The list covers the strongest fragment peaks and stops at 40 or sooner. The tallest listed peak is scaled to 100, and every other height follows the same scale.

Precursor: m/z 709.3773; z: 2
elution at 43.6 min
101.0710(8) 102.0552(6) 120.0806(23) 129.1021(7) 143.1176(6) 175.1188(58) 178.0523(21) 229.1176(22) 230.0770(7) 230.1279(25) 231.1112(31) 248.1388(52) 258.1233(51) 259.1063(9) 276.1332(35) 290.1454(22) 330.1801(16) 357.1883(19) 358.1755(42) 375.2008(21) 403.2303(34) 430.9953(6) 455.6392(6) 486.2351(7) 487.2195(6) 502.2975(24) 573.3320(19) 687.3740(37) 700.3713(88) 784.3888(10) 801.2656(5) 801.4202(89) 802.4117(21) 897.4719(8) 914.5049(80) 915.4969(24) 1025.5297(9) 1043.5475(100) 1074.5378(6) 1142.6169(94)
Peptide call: QFVELNNAVLDR
Posterior probability: 99%
Alternatives: none found
Calculated mass: 1416.7361 Da
Error: +2.8 ppm
Intensity explained: 84%
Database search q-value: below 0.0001
Species: Amycolatopsis mediterranei
Annotation:
101.07  a1
102.06  immonium E
120.08  immonium F
175.12  y1
229.12  int VE
248.14  a2
258.12  b2-H2O
259.11  b2-NH3
276.13  b2
290.15  y2
357.19  b3-H2O
358.18  b3-NH3
375.20  b3
403.23  y3
486.24  b4-H2O
487.22  b4-NH3
502.30  y4
573.33  y5
687.37  y6
700.37  precursor-H2O++
784.39  y7-NH3
801.42  y7
897.47  y8-NH3
914.50  y8
1025.53  y9-H2O
1043.55  y9
1142.62  y10

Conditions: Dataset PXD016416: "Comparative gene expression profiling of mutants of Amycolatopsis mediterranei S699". Sample: Amycolatopsis mediterranei S699. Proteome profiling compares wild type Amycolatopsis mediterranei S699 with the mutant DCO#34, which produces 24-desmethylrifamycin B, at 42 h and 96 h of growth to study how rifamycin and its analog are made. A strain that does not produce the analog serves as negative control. The peptides come from proteins digested with trypsin. The mass spectrometer used for acquisition was Q Exactive.